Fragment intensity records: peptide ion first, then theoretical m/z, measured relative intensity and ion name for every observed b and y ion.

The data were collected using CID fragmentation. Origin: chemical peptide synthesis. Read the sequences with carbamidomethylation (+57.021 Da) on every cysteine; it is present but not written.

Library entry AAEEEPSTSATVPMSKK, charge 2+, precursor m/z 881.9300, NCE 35
272.124 <0.01> <b(3)>
275.208 <0.01> <y(2)>
362.240 <0.02> <y(3)>
401.167 <0.03> <b(4)>
431.247 <0.01> <y(8)(2+)>
493.280 <0.03> <y(4)>
525.287 <0.01> <y(10)(2+)>
530.209 <0.08> <b(5)>
568.803 <0.01> <y(11)(2+)>
590.333 <0.97> <y(5)>
617.329 <0.14> <y(12)(2+)>
627.262 <0.01> <b(6)>
681.850 <0.06> <y(13)(2+)>
689.401 <0.08> <y(6)>
714.294 <0.02> <b(7)>
746.372 <0.11> <y(14)(2+)>
790.449 <0.11> <y(7)>
810.893 <0.09> <y(15)(2+)>
815.342 <0.04> <b(8)>
846.411 <0.06> <y(16)(2+)>
861.486 <0.08> <y(8)>
902.374 <0.03> <b(9)>
948.518 <0.11> <y(9)>
973.411 <0.03> <b(10)>
1049.566 <0.05> <y(10)>
1074.459 <0.04> <b(11)>
1136.598 <0.06> <y(11)>
1173.527 <0.20> <b(12)>
1233.651 <1.00> <y(12)>
1270.580 <0.01> <b(13)>
1362.693 <0.09> <y(13)>
1488.652 <0.01> <b(15)>
1491.736 <0.01> <y(14)>
1616.747 <0.01> <b(16)>
1620.779 <0.01> <y(15)>

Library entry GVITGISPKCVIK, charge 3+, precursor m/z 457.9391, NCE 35
147.113 <0.01> <y(1)>
157.097 <0.04> <b(2)>
180.136 <0.01> <y(3)(2+)>
260.152 <0.01> <y(4)(2+)>
260.197 <0.01> <y(2)>
270.181 <0.02> <b(3)>
324.199 <0.01> <y(5)(2+)>
359.265 <0.01> <y(3)>
371.229 <0.02> <b(4)>
416.241 <0.01> <y(7)(2+)>
427.261 <0.01> <b(9)(2+)>
428.250 <0.01> <b(5)>
472.784 <0.01> <y(8)(2+)>
501.294 <0.09> <y(9)(2+)>
507.276 <0.01> <b(10)(2+)>
519.296 <0.01> <y(4)>
541.334 <0.01> <b(6)>
551.818 <0.15> <y(10)(2+)>
556.810 <0.01> <b(11)(2+)>
608.360 <1.00> <y(11)(2+)>
613.352 <0.01> <b(12)(2+)>
628.366 <0.01> <b(7)>
647.391 <0.01> <y(5)>
725.419 <0.01> <b(8)>
744.444 <0.01> <y(6)>
831.476 <0.01> <y(7)>
944.560 <0.01> <y(8)>
1001.581 <0.01> <y(9)>
1013.545 <0.01> <b(10)>

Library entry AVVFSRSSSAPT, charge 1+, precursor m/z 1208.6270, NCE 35
375.187 <0.01> <y(4)>
417.250 <0.03> <b(4)>
462.219 <0.01> <y(5)>
504.282 <0.07> <b(5)>
549.251 <0.01> <y(6)>
660.383 <0.44> <b(6)>
705.353 <0.13> <y(7)>
747.415 <0.14> <b(7)>
792.385 <0.15> <y(8)>
834.447 <0.08> <b(8)>
921.479 <0.40> <b(9)>
939.453 <0.31> <y(9)>
992.516 <1.00> <b(10)>
1038.521 <0.11> <y(10)>
1089.569 <0.61> <b(11)>
1137.590 <0.04> <y(11)>

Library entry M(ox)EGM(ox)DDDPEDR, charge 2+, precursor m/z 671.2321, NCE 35
277.085 <0.11> <b(2)>
290.146 <0.10> <y(2)>
316.138 <0.07> <y(5)(2+)>
334.107 <0.05> <b(3)>
431.165 <0.03> <y(7)(2+)>
481.142 <0.35> <b(4)>
504.682 <0.13> <y(8)(2+)>
516.241 <1.00> <y(4)>
533.193 <0.08> <y(9)(2+)>
596.169 <0.14> <b(5)>
597.714 <0.19> <y(10)(2+)>
631.268 <0.65> <y(5)>
711.196 <0.11> <b(6)>
746.295 <0.24> <y(6)>
826.223 <0.51> <b(7)>
861.322 <0.27> <y(7)>
923.276 <0.04> <b(8)>
1008.357 <0.09> <y(8)>
1052.318 <0.08> <b(9)>
1065.379 <0.82> <y(9)>
1167.345 <0.12> <b(10)>
1194.422 <0.58> <y(10)>

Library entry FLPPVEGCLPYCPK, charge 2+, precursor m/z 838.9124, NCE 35
244.166 <0.01> <y(2)>
261.160 <0.01> <b(2)>
358.213 <0.01> <b(3)>
404.196 <0.01> <y(3)>
455.265 <0.01> <b(4)>
497.728 <0.01> <y(8)(2+)>
554.334 <0.01> <b(5)>
562.249 <0.01> <y(9)(2+)>
611.783 <0.01> <y(10)(2+)>
660.310 <0.01> <y(11)(2+)>
664.312 <0.01> <y(5)>
683.376 <0.01> <b(6)>
708.836 <1.00> <y(12)(2+)>
740.398 <0.01> <b(7)>
765.378 <0.01> <y(13)(2+)>
777.396 <0.01> <y(6)>
900.428 <0.01> <b(8)>
937.427 <0.01> <y(7)>
994.448 <0.01> <y(8)>
1013.512 <0.01> <b(9)>
1110.565 <0.01> <b(10)>
1123.491 <0.01> <y(9)>
1222.559 <0.01> <y(10)>
1273.629 <0.01> <b(11)>
1319.612 <0.02> <y(11)>
1416.665 <0.02> <y(12)>
1433.659 <0.01> <b(12)>
1529.749 <0.01> <y(13)>
1530.712 <0.01> <b(13)>

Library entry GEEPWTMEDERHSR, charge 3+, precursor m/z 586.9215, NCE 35
175.119 <0.01> <y(1)>
187.071 <0.06> <b(2)>
200.109 <0.01> <y(3)(2+)>
262.151 <0.01> <y(2)>
278.159 <0.01> <y(4)(2+)>
316.114 <0.05> <b(3)>
342.680 <0.05> <y(5)(2+)>
399.210 <0.01> <y(3)>
400.194 <0.01> <y(6)(2+)>
413.167 <0.01> <b(4)>
464.715 <0.02> <y(7)(2+)>
530.235 <0.03> <y(8)(2+)>
555.311 <0.02> <y(4)>
580.759 <0.07> <y(9)(2+)>
599.246 <0.01> <b(5)>
673.799 <0.03> <y(10)(2+)>
680.777 <0.01> <b(11)(2+)>
684.354 <0.01> <y(5)>
700.294 <0.01> <b(6)>
722.325 <1.00> <y(11)(2+)>
786.847 <0.36> <y(12)(2+)>
799.381 <0.01> <y(6)>
831.334 <0.01> <b(7)>
928.423 <0.01> <y(7)>
960.377 <0.01> <b(8)>
1059.464 <0.01> <y(8)>
1075.404 <0.01> <b(9)>
1204.446 <0.01> <b(10)>
1360.547 <0.01> <b(11)>

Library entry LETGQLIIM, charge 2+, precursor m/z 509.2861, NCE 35
150.058 <0.14> <y(1)>
243.134 <0.05> <b(2)>
263.142 <0.55> <y(2)>
344.182 <0.08> <b(3)>
376.226 <0.19> <y(3)>
401.203 <0.03> <b(4)>
489.311 <0.41> <y(4)>
529.262 <0.44> <b(5)>
617.369 <0.01> <y(5)>
642.346 <0.18> <b(6)>
674.391 <0.03> <y(6)>
755.430 <1.00> <b(7)>
775.438 <0.03> <y(7)>
868.514 <0.79> <b(8)>
904.481 <0.05> <y(8)>

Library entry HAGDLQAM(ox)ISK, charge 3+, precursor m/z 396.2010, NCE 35
133.566 <0.01> <b(3)(2+)>
147.113 <0.14> <y(1)>
174.118 <0.01> <y(3)(2+)>
191.079 <0.02> <b(4)(2+)>
209.103 <0.04> <b(2)>
234.145 <0.18> <y(2)>
247.622 <0.16> <b(5)(2+)>
247.636 <0.16> <y(4)(2+)>
266.125 <0.03> <b(3)>
283.154 <0.19> <y(5)(2+)>
311.651 <0.78> <b(6)(2+)>
347.169 <0.60> <b(7)(2+)>
347.184 <0.60> <y(6)(2+)>
347.229 <0.60> <y(3)>
381.152 <0.48> <b(4)>
403.726 <0.06> <y(7)(2+)>
420.687 <0.19> <b(8)(2+)>
461.239 <0.03> <y(8)(2+)>
477.229 <0.27> <b(9)(2+)>
489.750 <0.09> <y(9)(2+)>
494.236 <0.80> <b(5)>
494.264 <0.80> <y(4)>
520.745 <0.27> <b(10)(2+)>
525.268 <0.05> <y(10)(2+)>
565.301 <1.00> <y(5)>
622.294 <0.12> <b(6)>
693.331 <0.15> <b(7)>
693.360 <0.15> <y(6)>
840.367 <0.03> <b(8)>
953.451 <0.01> <b(9)>
978.492 <0.01> <y(9)>
1040.483 <0.01> <b(10)>

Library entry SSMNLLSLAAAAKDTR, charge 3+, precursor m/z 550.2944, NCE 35
175.071 <0.05> <b(2)>
175.119 <0.05> <y(1)>
260.148 <0.01> <y(4)(2+)>
276.167 <0.30> <y(2)>
306.112 <0.01> <b(3)>
331.185 <0.02> <y(6)(2+)>
366.704 <0.02> <y(7)(2+)>
391.194 <0.01> <y(3)>
402.222 <0.05> <y(8)(2+)>
420.155 <0.04> <b(4)>
458.764 <0.08> <y(9)(2+)>
502.280 <0.33> <y(10)(2+)>
519.289 <0.02> <y(4)>
533.239 <0.16> <b(5)>
558.822 <0.51> <y(11)(2+)>
590.326 <0.02> <y(5)>
646.323 <0.04> <b(6)>
661.363 <0.02> <y(6)>
672.386 <0.73> <y(13)(2+)>
687.358 <0.11> <b(14)(2+)>
732.400 <0.04> <y(7)>
733.355 <0.01> <b(7)>
737.882 <1.00> <b(15)(2+)>
737.906 <1.00> <y(14)(2+)>
781.422 <0.06> <y(15)(2+)>
803.437 <0.01> <y(8)>
846.439 <0.01> <b(8)>
916.521 <0.01> <y(9)>
917.476 <0.01> <b(9)>
988.513 <0.01> <b(10)>
1059.550 <0.01> <b(11)>
1130.587 <0.01> <b(12)>

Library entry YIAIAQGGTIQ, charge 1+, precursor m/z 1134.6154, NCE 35
348.192 <0.02> <b(3)>
361.208 <0.01> <y(3)>
461.276 <0.02> <b(4)>
475.251 <0.01> <y(5)>
532.313 <0.03> <b(5)>
603.310 <0.12> <y(6)>
660.372 <0.18> <b(6)>
674.347 <0.16> <y(7)>
717.393 <0.05> <b(7)>
774.414 <0.09> <b(8)>
787.431 <0.12> <y(8)>
858.468 <0.16> <y(9)>
875.462 <0.37> <b(9)>
971.552 <0.21> <y(10)>
988.546 <1.00> <b(10)>

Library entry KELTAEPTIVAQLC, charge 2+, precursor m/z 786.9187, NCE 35
258.145 <0.01> <b(2)>
292.133 <0.29> <y(2)>
371.229 <0.05> <b(3)>
385.208 <0.01> <b(7)(2+)>
420.191 <0.10> <y(3)>
472.277 <0.04> <b(4)>
491.228 <0.25> <y(4)>
492.274 <0.06> <b(9)(2+)>
541.808 <0.06> <b(10)(2+)>
543.314 <0.20> <b(5)>
577.327 <0.11> <b(11)(2+)>
590.297 <0.36> <y(5)>
641.356 <0.33> <b(12)(2+)>
672.356 <0.97> <b(6)>
697.898 <1.00> <b(13)(2+)>
703.381 <0.06> <y(6)>
769.409 <0.07> <b(7)>
804.428 <0.01> <y(7)>
870.457 <0.08> <b(8)>
901.481 <0.87> <y(8)>
983.541 <0.69> <b(9)>
1030.524 <0.21> <y(9)>
1082.609 <0.73> <b(10)>
1101.561 <0.06> <y(10)>
1153.646 <0.34> <b(11)>
1202.609 <0.07> <y(11)>
1281.705 <0.51> <b(12)>
1315.693 <0.02> <y(12)>
1394.789 <0.21> <b(13)>
1444.735 <0.01> <y(13)>

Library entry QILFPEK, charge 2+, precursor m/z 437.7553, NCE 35
147.113 <0.01> <y(1)>
242.150 <0.04> <b(2)>
260.642 <0.01> <y(4)(2+)>
276.155 <0.01> <y(2)>
317.184 <0.03> <y(5)(2+)>
355.234 <0.02> <b(3)>
373.208 <1.00> <y(3)>
502.302 <0.01> <b(4)>
520.277 <0.20> <y(4)>
599.355 <0.01> <b(5)>
633.361 <0.17> <y(5)>
728.398 <0.02> <b(6)>
746.445 <0.01> <y(6)>

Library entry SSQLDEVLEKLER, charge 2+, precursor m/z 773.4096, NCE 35
303.130 <0.01> <b(3)>
443.771 <0.01> <y(7)(2+)>
508.293 <0.04> <y(8)(2+)>
565.290 <0.01> <b(10)(2+)>
565.806 <0.04> <y(9)(2+)>
621.832 <0.01> <b(11)(2+)>
622.348 <0.13> <y(10)(2+)>
660.284 <0.09> <b(6)>
686.354 <0.16> <b(12)(2+)>
686.378 <0.16> <y(11)(2+)>
729.894 <0.08> <y(12)(2+)>
759.352 <0.08> <b(7)>
787.467 <1.00> <y(6)>
872.436 <0.09> <b(8)>
886.536 <0.61> <y(7)>
1001.479 <0.12> <b(9)>
1015.578 <0.77> <y(8)>
1129.573 <0.03> <b(10)>
1130.605 <0.94> <y(9)>
1242.658 <0.09> <b(11)>
1243.689 <0.44> <y(10)>
1371.700 <0.14> <b(12)>
1371.748 <0.14> <y(11)>
1458.780 <0.01> <y(12)>